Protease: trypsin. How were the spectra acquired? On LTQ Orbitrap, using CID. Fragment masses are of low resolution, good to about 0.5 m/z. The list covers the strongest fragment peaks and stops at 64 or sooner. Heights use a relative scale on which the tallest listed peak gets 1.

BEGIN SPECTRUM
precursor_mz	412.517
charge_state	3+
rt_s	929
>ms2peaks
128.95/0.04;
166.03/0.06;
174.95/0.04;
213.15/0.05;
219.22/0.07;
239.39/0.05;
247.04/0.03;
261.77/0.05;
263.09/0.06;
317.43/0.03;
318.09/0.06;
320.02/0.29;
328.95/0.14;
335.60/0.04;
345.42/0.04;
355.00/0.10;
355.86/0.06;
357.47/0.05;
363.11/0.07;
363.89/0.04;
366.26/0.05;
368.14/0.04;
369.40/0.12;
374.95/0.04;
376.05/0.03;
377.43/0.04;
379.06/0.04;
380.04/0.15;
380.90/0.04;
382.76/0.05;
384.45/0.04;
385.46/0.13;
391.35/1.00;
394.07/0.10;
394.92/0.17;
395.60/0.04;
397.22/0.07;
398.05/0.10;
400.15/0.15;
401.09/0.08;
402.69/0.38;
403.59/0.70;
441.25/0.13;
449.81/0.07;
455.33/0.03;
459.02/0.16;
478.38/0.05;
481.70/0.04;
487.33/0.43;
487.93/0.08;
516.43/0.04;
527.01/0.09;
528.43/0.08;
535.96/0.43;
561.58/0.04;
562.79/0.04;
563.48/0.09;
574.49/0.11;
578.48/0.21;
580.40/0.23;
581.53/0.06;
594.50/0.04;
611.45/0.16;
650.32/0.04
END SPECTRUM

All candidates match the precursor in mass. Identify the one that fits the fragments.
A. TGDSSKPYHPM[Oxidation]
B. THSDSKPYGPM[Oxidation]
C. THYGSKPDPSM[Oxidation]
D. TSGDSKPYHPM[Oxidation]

Candidate B, THSDSKPYGPM[Oxidation]. Matched ions (b and y): 8 for A, 15 for B, 5 for C and 7 for D.

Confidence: near certain
Interpreted peaks: {"320.02": "y3 or b6-H2O^2", "328.95": "b6^2", "355.00": "y6^2", "441.25": "b4", "459.02": "b8^2", "487.33": "b9^2", "527.01": "b10-H2O^2", "528.43": "b5", "535.96": "b10^2", "580.40": "y5", "581.53": "y5+i"}